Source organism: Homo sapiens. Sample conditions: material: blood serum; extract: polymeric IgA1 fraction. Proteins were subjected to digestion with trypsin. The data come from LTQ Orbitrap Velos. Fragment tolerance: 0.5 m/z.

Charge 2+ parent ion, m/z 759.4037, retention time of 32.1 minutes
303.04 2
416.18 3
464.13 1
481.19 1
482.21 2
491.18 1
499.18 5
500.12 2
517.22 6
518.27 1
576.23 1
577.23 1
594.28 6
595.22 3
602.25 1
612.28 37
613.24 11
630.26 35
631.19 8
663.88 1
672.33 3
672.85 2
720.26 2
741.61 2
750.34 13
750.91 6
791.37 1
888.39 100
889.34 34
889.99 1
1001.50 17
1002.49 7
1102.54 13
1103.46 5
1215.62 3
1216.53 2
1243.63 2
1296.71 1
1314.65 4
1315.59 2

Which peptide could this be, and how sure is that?
SSQLTLPATQCLAGK [99%]

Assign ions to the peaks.
491.18 is y(5); 888.39 is y(9); 1001.50 is y(10) +L; 1102.54 is y(11) +T; 672.33 is y(13)^2 +QL; 416.18 is b(4); 517.22 is b(5) +T; 630.26 is b(6) +L; 1243.63 is b(12); 1314.65 is b(13) +A; 499.18 is b(5)-H2O; 612.28 is b(6)-H2O; 750.34 is prec-H2O^2; 518.27 is b(5) isotope; 631.19 is b(6) isotope; 889.34 is y(9) isotope; 1002.49 is y(10) isotope; 1103.46 is y(11) isotope; 1315.59 is b(13) isotope

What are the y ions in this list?
y5, y9, y10, y11 and y13.

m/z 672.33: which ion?
m/z: 672.33 | Ion: y(13)^2 | Description: the last 13 residues (QLTLPATQCLAGK), charge 2+

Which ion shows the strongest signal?
At m/z 888.39: y(9), corresponding to the last 9 residues (PATQCLAGK), charge 1+.

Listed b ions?
b4, b5, b6, b12 and b13.